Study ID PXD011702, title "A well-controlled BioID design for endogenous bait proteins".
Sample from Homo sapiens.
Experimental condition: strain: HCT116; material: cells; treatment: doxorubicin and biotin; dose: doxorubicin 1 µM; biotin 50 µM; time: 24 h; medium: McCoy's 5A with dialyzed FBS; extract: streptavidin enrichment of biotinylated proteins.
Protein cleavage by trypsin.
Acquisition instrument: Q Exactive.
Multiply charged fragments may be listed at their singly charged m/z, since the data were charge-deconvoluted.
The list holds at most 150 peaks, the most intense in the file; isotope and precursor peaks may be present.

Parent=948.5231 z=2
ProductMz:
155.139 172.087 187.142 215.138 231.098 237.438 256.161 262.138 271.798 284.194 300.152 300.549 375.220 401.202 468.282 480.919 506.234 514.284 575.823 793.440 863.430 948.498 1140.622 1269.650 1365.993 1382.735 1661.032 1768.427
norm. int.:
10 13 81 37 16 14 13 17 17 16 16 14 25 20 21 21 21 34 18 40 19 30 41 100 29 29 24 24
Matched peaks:
187.142	a2
215.138	b2
262.138	y2
300.152	internal LAD
375.220	y3
401.202	b4
514.284	b5
793.440	y7
1140.622	y10
1382.735	y12
Assignment: TLADLLESFIAALYIDK
How sure: 99%
Also possible: none in contention
Error: +1.3 ppm; Intensity explained: 45%; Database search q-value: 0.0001; Protein: Ribonuclease 3 (DROSHA, Q9NRR4); Organism: Homo sapiens; Order not shown by the fragments: T1-L2, A3-D4, L6-E7, S8-I10, A11-Y14, D16-K17